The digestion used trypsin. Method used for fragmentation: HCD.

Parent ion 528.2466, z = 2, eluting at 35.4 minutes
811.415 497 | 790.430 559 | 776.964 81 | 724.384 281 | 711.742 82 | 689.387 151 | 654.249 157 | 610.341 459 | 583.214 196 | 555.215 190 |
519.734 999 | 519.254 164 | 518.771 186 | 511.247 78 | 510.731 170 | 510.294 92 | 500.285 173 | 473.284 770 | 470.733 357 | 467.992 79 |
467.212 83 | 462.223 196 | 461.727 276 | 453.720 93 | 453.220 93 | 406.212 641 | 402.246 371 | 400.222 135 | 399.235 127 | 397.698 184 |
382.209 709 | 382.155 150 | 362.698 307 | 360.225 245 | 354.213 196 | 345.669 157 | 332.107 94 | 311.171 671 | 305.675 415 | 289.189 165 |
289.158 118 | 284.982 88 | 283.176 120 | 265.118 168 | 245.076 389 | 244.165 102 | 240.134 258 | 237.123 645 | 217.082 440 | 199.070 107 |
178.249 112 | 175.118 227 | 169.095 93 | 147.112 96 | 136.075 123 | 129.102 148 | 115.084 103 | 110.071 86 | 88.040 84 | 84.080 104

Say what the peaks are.
175.118 y1 +R, 289.158 y2 +N, 402.246 y3 +I, 473.284 y4 +A, 610.341 y5 +H, 305.675 y5^2, 724.384 y6 +N, 362.698 y6^2, 811.415 y7 +S, 406.212 y7^2, 470.733 y8^2 +E, 245.076 b2 +DE, 332.107 b3 +S, 583.214 b5 +NH, 654.249 b6 +A, 397.698 y7-NH3^2, 461.727 y8-H2O^2, 462.223 y8-NH3^2, 88.040 a1, 217.082 a2, 555.215 a5, 519.734 precursor-NH3^2, 110.071 Imm-H

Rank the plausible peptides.
1. DESNHAINR: 99%